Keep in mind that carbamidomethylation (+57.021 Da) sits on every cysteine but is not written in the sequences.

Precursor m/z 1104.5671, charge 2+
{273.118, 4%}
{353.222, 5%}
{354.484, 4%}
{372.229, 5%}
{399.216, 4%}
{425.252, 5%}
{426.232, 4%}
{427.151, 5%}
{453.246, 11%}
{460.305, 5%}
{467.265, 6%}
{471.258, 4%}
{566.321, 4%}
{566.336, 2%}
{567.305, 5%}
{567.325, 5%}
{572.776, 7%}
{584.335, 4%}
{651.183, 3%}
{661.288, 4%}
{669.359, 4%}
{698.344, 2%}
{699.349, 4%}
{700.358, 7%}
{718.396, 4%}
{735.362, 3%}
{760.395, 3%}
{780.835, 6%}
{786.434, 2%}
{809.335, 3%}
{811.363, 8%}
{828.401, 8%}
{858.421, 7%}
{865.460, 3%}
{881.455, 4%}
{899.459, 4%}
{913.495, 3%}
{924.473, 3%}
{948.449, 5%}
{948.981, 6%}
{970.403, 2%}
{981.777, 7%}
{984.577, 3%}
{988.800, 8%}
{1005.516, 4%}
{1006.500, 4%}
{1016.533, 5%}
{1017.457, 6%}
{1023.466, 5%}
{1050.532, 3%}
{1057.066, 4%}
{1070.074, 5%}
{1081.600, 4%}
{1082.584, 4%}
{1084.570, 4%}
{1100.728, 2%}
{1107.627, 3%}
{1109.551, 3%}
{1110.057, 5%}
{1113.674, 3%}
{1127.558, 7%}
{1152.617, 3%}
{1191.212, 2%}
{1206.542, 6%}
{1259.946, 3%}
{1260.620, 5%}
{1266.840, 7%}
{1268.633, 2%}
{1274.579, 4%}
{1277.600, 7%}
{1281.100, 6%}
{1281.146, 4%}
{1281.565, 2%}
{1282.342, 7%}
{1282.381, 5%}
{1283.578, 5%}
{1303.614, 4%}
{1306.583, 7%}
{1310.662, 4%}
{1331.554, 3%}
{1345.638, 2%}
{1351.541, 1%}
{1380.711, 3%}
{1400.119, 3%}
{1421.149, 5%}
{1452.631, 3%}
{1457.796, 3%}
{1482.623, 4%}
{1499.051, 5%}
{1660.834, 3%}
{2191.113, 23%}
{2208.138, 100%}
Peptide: VVNGTIEDLDASLYEEILSK (prob. 90%)
Chemical formula: C97H158N22O36; Monoisotopic mass: 2207.1209 Da; Error: -0.6 ppm; Source protein: DUF2480 family protein (SAMN05444388_101768, A0A1M5HAC3); Residues: 93-112; Protein's organism: Flavobacterium johnsoniae; Precursor neutral mass: 2207.120 Da; Order not shown by the fragments: N3-T5, E7-D8, L9-D10, S12-L13, I17-K20
Fragment matches: [(453.246, "b5-H2O"), (460.305, "y4"), (471.258, "b5"), (566.336, "b6-H2O"), (567.305, "b6-NH3"), (584.335, "b6"), (718.396, "y6"), (828.401, "b8"), (881.455, "y7"), (924.473, "b9-NH3"), (1005.516, "y18^2"), (1109.551, "b11-H2O"), (1127.558, "b11"), (1152.617, "y10"), (1310.662, "b13-NH3"), (1380.711, "y12")]

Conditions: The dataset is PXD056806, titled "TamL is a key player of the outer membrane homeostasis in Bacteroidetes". Species of origin: Flavobacterium johnsoniae. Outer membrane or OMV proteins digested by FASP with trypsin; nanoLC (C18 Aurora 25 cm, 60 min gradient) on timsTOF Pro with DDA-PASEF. Sample conditions: medium: CYE medium. Protein cleavage by trypsin. Mass spectrometer used: timsTOF Pro.